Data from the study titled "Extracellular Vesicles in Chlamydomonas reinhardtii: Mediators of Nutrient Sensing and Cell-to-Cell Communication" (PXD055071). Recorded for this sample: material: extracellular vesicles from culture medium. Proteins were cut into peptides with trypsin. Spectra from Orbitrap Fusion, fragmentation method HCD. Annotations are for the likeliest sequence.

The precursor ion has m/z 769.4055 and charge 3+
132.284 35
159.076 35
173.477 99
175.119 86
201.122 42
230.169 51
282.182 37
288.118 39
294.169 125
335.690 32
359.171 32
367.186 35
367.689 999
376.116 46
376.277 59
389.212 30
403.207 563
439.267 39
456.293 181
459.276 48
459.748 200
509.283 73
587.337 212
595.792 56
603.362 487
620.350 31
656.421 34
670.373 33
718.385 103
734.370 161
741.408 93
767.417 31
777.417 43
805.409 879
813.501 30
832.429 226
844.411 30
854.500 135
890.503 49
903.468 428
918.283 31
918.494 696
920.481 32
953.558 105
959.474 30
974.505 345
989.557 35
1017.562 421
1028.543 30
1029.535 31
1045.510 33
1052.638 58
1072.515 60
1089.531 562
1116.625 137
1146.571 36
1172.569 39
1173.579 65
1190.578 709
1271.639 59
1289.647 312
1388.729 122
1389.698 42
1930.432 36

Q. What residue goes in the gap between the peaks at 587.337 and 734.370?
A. Observed difference: 147.033. Matching residue: methionine (M) with oxidation. Residue mass: 147.035.

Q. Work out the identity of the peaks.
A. 175.119 y1 +R, 456.293 y4 +PAL, 603.362 y5 +F, 718.385 y6 +D, 832.429 y7 +N, 903.468 y8 +A, 974.505 y9 +A, 1089.531 y10 +N[Deamidated], 1190.578 y11 +T, 595.792 y11++, 1289.647 y12 +V, 1388.729 y13 +V, 459.276 b2 +[TMT6plex]-TQ, 587.337 b3 +Q, 734.370 b4 +M[Oxidation], 805.409 b5 +A, 918.494 b6 +L, 1017.562 b7 +V, 1116.625 b8 +V, 439.267 y4-NH3, 1072.515 y10-NH3, 1172.569 y11-H2O, 1271.639 y12-H2O, 670.373 b4-CH4SO, 741.408 b5-CH4SO, 953.558 b7-CH4SO, 777.417 a5, 201.122 internal VT, 282.182 internal PAL, 288.118 internal TN[Deamidated]A, 230.169 whole tag

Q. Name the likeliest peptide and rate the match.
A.
1. [TMT6plex]-TQQM[Oxidation]ALVVTN[Deamidated]AANDFPALR: 99%

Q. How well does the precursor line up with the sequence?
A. The theoretical value, m/z 769.4053, yields a relative error of +0.3 ppm.

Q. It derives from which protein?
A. Mastigoneme-like protein (Q8LRM7), residues 1504 to 1522 (other genes whose proteins hold it: 1).